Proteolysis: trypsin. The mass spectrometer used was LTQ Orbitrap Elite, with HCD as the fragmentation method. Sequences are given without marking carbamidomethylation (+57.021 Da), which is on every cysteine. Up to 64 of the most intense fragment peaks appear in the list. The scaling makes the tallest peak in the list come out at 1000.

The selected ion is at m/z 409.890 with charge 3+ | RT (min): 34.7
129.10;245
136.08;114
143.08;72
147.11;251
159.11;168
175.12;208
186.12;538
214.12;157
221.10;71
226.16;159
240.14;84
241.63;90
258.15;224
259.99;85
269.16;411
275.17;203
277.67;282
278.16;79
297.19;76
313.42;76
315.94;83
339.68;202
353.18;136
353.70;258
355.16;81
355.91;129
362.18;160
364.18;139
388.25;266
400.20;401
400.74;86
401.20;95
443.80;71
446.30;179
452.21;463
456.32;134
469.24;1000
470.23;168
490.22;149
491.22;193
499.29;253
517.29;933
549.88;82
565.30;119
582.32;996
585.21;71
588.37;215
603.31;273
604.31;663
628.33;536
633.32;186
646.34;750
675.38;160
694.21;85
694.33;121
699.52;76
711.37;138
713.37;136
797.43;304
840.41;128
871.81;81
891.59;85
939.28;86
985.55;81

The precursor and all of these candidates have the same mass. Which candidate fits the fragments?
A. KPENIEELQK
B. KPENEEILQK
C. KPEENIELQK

It is A, KPENIEELQK. Counting the matched b and y ions gives 10 for A, 6 for B and 7 for C.

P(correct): 0.99
Explained peaks:
129.10	y1-H2O
147.11	y1
226.16	b2
258.15	y2-NH3
275.17	y2
388.25	y3
452.21	b4-NH3
469.24	b4
499.29	y4-H2O
517.29	y4
565.30	b5-NH3
582.32	b5
628.33	y5-H2O
646.34	y5
711.37	b6
840.41	b7